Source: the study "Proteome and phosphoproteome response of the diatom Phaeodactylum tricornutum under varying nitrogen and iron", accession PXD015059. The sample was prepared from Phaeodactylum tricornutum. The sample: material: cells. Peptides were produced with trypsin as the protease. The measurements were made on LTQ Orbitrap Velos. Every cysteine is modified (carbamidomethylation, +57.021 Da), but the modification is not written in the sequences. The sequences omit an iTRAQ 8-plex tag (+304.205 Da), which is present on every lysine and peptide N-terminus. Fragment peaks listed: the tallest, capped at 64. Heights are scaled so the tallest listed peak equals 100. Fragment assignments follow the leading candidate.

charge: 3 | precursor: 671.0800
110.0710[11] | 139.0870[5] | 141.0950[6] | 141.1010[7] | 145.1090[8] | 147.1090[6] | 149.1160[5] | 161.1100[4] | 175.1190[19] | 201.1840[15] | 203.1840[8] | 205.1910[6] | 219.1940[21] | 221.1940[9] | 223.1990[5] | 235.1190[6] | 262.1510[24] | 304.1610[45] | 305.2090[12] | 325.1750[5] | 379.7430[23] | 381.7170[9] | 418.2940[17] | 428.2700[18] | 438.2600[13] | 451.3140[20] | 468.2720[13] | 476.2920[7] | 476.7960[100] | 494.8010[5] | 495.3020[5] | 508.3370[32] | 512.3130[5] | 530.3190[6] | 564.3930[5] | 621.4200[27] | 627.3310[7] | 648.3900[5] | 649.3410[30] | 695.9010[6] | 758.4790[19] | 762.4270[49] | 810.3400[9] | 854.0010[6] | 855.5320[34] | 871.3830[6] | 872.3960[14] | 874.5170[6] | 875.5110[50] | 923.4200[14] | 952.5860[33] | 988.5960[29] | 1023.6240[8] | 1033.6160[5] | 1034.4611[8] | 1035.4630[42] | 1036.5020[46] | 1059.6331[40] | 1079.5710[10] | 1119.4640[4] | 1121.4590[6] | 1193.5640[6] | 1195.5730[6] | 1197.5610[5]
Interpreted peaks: {"110.07": "imm(H)", "235.12": "PH internal", "305.21": "tag ion", "379.74": "y4++", "428.27": "y5++", "451.31": "y1", "476.80": "y6++", "508.34": "y2", "512.31": "y7++", "621.42": "y3", "649.34": "b3", "695.90": "b10++", "758.48": "y4", "762.43": "b4", "855.53": "y5", "875.51": "b5", "952.59": "y6", "988.60": "b6", "1023.62": "y7", "1059.63": "b7"}
Candidates:
#1 TQDLILAPPHLGK (confidence 0.99)
PTMs: only the fixed ones
Chemical formula: C78[13C]14H155N23[15N]2O24
Precursor error: +4.7 ppm
Intensity explained: 53%
Species: Phaeodactylum tricornutum
Observed mass: 2010.218 Da